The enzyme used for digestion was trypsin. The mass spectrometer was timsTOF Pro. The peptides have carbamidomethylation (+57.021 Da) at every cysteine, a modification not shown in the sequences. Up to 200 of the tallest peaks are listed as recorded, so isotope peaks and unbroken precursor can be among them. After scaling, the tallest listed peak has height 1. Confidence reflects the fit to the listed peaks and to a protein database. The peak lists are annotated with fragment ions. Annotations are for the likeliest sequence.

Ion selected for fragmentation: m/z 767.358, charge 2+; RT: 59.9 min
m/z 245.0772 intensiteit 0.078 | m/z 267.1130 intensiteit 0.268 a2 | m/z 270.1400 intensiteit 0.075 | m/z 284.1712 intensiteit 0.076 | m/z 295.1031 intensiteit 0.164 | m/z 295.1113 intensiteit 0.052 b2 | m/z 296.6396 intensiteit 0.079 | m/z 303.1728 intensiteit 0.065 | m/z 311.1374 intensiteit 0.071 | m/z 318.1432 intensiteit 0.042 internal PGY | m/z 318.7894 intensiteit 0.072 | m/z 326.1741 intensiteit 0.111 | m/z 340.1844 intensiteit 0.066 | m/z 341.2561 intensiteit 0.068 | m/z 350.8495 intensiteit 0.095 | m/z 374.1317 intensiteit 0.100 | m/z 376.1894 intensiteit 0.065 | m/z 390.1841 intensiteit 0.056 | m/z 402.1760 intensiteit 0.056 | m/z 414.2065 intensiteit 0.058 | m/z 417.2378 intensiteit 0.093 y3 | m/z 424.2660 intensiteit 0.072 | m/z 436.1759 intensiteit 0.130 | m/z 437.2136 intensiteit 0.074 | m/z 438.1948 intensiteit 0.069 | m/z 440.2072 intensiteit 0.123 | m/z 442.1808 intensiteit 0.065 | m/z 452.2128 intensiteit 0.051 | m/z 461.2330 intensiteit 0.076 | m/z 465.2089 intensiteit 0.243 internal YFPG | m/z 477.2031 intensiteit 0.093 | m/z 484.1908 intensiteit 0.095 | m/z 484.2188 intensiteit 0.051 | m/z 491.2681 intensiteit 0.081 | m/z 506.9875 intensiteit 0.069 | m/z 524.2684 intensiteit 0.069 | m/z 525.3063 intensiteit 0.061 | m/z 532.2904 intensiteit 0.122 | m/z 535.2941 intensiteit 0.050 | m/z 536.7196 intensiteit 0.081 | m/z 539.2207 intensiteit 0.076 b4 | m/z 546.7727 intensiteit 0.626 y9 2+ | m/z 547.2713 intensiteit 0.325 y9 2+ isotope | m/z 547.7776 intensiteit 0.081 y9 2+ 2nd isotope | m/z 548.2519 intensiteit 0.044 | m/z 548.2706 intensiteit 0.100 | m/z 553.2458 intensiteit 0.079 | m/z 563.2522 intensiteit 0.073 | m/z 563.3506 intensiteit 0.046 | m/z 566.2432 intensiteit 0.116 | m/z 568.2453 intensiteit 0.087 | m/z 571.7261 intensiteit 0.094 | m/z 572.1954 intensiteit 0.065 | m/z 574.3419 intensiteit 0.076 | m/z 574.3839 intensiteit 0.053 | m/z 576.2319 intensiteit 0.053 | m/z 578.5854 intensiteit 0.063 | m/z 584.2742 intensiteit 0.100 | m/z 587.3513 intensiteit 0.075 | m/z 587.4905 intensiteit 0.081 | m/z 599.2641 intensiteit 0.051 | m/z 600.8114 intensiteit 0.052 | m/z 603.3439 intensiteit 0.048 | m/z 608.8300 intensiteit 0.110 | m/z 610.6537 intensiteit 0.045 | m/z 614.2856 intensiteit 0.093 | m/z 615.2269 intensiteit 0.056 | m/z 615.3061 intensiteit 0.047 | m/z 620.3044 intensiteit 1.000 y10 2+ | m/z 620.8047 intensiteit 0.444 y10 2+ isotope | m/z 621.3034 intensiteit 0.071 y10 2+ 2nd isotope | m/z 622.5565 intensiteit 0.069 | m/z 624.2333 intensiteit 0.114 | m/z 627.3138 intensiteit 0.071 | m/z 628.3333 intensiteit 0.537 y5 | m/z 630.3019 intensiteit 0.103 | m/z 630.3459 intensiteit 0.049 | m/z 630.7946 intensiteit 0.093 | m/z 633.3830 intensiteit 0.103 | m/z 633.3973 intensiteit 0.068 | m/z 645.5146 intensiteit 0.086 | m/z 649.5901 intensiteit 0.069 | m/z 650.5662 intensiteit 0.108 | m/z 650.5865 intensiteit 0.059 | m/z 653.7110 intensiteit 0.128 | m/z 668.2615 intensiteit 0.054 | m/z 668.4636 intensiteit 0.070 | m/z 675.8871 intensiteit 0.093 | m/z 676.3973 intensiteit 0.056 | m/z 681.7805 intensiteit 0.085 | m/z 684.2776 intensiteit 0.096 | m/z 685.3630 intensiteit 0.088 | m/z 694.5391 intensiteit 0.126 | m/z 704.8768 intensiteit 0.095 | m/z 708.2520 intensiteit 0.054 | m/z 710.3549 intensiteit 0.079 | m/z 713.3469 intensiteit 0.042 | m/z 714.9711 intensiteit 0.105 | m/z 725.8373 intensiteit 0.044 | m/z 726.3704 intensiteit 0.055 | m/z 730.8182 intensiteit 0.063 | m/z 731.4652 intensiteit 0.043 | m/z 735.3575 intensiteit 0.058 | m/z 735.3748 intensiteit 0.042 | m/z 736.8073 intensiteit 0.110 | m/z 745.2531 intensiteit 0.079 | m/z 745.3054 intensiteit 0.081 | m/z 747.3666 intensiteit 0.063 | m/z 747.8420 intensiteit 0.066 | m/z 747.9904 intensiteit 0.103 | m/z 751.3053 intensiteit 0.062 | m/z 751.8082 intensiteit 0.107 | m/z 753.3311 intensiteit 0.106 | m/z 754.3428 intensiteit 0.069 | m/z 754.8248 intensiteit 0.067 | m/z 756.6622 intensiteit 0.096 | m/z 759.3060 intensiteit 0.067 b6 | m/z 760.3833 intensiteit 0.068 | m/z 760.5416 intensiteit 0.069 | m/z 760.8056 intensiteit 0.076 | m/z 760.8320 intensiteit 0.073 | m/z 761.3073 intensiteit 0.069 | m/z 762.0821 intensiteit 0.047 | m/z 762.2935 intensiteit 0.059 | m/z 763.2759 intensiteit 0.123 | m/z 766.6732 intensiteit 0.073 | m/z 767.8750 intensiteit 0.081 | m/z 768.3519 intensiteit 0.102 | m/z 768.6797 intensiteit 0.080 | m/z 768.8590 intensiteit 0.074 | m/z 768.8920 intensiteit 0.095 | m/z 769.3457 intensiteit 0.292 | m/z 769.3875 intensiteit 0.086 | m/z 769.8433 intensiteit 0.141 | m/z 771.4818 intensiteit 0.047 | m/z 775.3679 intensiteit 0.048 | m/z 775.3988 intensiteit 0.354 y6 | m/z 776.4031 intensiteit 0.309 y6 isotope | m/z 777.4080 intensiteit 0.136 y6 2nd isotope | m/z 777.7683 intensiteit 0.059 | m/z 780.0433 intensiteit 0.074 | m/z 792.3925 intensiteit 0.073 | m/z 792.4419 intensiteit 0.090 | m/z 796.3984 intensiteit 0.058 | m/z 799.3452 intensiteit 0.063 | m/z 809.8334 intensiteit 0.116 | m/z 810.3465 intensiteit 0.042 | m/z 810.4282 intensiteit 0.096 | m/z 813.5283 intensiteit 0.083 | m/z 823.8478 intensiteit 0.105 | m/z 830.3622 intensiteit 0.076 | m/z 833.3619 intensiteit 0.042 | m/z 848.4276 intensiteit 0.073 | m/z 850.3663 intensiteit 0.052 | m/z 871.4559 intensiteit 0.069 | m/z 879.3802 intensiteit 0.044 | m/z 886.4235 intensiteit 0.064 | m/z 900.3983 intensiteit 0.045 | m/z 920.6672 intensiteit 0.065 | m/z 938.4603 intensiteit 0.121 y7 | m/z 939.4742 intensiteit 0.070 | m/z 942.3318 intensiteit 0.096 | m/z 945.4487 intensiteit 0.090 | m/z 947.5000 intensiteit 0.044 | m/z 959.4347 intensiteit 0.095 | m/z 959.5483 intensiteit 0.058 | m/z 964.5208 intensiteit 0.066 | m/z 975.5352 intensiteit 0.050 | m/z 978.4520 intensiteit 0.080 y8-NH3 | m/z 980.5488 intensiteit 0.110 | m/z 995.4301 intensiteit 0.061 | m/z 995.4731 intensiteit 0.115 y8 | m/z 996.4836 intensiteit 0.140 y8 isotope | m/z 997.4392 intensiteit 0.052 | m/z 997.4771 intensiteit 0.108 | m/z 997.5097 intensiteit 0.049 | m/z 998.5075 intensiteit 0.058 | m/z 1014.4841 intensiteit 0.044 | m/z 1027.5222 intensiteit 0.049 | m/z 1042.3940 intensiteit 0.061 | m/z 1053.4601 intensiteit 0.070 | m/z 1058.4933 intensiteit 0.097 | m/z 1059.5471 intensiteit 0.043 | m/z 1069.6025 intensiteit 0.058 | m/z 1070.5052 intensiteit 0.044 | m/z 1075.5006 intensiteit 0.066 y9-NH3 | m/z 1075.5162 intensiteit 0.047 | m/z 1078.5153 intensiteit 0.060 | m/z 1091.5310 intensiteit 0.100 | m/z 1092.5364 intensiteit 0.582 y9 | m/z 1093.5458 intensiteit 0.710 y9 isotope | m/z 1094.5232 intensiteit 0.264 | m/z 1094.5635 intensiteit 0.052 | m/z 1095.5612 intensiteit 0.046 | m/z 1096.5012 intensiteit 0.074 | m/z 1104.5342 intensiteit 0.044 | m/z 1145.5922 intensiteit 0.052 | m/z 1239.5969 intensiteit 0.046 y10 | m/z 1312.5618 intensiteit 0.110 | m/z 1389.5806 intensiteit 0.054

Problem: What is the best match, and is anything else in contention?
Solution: MYFPGYFPNELR - confident

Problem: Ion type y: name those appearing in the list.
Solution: y3, y5, y6, y7, y8, y9 and y10.

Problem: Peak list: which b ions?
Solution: b2, b4 and b6.

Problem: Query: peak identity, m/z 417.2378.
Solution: m/z 417.2378 is identified as y3, representing the last 3 residues (ELR), charge 1+.

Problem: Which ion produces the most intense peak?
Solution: That's y10 2+ at m/z 620.3044, in other words the last 10 residues (FPGYFPNELR), charge 2+.